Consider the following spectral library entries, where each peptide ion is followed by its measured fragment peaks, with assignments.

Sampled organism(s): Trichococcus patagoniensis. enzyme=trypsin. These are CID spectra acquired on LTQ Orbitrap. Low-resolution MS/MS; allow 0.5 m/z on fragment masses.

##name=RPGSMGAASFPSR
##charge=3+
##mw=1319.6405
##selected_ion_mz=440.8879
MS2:
175.23|303 [y_1]  229.09|195  258.47|141  316.12|170  323.56|116  329.13|319 [b_7++]
338.13|311  339.22|115  342.95|129  359.20|999 [y_3]  364.68|484 [b_8++]  408.30|358 [b_9++]
414.01|331  415.00|208  422.58|392  423.28|146  424.23|100  428.36|129
428.99|327  431.14|508  431.88|274  434.49|362  458.73|231  472.63|658
481.64|715 [b_10++]  506.29|209 [y_4]  529.07|146  537.53|143  538.26|114  542.27|111
573.71|101 [b_12++ or y_12-H2O++]  586.14|200 [b_6]  593.27|292 [y_5]  595.44|742  650.62|304  651.44|455
657.26|380 [b_7]  705.09|101  728.30|190 [b_8]  777.32|126
How sure: 0.99